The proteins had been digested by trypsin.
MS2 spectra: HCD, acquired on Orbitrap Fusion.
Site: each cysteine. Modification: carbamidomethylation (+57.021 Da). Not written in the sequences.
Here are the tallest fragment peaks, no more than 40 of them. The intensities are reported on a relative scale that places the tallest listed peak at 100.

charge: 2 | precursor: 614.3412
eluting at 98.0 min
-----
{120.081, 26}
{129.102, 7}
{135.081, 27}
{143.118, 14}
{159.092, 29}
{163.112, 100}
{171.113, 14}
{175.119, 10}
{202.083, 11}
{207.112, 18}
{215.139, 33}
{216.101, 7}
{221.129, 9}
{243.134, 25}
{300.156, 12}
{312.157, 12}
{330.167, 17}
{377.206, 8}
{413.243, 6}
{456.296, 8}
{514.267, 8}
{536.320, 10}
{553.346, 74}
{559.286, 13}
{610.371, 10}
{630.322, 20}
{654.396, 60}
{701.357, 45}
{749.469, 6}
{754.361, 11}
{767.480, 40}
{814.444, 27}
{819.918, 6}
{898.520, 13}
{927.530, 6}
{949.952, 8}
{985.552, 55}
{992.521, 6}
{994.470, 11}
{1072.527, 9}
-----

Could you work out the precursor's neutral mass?
Mass (neutral) 1226.668 Da, computed as (m/z − 1.00728) × 2.

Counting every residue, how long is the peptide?
Number of residues: 11.

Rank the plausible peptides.
* LESMLTPPIAR: 99%

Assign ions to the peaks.
175.119 -> y1, 215.139 -> a2, 243.134 -> b2, 312.157 -> b3-H2O, 330.167 -> b3, 456.296 -> y4, 536.320 -> y5-NH3, 553.346 -> y5, 654.396 -> y6, 749.469 -> y7-H2O, 767.480 -> y7, 898.520 -> y8, 985.552 -> y9

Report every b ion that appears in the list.
b2 and b3.